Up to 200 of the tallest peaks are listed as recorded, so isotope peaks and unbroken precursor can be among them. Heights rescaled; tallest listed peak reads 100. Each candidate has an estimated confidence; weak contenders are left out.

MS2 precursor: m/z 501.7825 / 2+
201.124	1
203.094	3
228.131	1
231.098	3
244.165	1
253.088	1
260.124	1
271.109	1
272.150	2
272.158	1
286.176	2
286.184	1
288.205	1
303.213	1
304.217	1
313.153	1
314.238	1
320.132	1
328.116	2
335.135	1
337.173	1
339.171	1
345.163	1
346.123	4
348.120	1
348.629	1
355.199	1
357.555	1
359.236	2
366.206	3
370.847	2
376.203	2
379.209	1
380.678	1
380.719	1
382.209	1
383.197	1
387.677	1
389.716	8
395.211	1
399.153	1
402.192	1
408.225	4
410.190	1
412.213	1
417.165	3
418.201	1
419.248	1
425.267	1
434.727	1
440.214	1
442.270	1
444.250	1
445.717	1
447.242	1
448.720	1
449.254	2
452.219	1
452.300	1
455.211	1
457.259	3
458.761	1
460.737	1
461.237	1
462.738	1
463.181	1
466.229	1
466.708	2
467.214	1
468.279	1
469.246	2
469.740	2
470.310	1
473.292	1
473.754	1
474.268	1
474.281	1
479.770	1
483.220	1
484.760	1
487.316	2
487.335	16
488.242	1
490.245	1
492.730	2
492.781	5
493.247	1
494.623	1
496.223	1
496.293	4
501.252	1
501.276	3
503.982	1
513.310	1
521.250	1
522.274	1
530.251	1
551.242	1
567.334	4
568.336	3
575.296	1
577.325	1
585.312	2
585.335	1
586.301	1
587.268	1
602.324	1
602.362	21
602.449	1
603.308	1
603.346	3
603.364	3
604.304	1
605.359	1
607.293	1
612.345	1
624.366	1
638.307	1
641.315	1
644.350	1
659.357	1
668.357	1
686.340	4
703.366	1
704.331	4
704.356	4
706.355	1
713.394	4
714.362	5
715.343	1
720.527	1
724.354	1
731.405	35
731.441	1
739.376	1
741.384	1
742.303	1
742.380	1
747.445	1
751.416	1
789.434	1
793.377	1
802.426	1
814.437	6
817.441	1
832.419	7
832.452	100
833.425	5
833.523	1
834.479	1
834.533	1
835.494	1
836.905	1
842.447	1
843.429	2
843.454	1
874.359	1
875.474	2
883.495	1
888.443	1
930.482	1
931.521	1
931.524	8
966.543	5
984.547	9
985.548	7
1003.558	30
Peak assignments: 303.213 y2 +RK; 487.335 y4 +AI; 602.362 y5 +D; 731.405 y6 +E; 366.206 y6 2+; 832.452 y7 +T; 931.524 y8 +V; 272.158 b3 +AVT; 587.268 b6 +EDA; 286.184 y2-NH3; 470.310 y4-NH3; 585.335 y5-NH3; 713.394 y6-H2O; 814.437 y7-H2O; 457.259 y8-H2O 2+; 244.165 a3; 492.781 prec-H2O 2+; 201.124 internal VT; 231.098 internal TE; 328.116 internal TED-H2O; 346.123 internal TED; 417.165 internal TEDA
Call: AVTEDAIRK
Posterior probability: 99%
Other contenders: none
Modifications: none
Chemical formula: C42H75N13O15
Explained intensity: 47%
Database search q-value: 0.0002
Protein's organism: Caulobacter vibrioides
Observed mass: 1001.550 Da
Residues the ladder does not order: R8-K9

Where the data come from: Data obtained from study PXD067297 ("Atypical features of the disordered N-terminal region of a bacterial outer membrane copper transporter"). The origin of the sample is Caulobacter vibrioides NA1000. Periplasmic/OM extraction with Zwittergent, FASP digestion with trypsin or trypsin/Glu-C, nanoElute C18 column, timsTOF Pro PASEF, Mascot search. Sample conditions: strain: NA1000; medium: PYE. The protein sample was treated with trypsin for digestion. Run on timsTOF Pro.